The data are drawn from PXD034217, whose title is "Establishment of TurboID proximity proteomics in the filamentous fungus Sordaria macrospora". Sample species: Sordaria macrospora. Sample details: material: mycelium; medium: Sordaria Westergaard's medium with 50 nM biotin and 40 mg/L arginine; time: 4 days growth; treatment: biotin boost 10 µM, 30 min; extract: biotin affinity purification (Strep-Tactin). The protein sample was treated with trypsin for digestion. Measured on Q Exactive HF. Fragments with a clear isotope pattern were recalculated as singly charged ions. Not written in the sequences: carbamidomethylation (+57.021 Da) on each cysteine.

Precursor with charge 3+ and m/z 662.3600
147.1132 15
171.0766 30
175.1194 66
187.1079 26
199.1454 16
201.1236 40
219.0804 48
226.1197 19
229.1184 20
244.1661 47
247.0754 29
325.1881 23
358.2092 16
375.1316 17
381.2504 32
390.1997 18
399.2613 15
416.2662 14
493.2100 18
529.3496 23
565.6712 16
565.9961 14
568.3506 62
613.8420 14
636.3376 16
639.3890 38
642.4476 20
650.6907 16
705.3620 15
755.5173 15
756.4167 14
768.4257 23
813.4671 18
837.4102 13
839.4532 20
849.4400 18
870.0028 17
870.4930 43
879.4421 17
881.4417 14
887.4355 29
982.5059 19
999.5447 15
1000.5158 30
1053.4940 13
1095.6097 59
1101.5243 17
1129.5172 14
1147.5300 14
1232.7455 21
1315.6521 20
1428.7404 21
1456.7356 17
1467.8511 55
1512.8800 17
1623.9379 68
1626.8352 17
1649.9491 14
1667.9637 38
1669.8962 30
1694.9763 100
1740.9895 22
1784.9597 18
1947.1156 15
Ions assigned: none made
Call: no peptide assigned
Precursor neutral mass: 1984.058 Da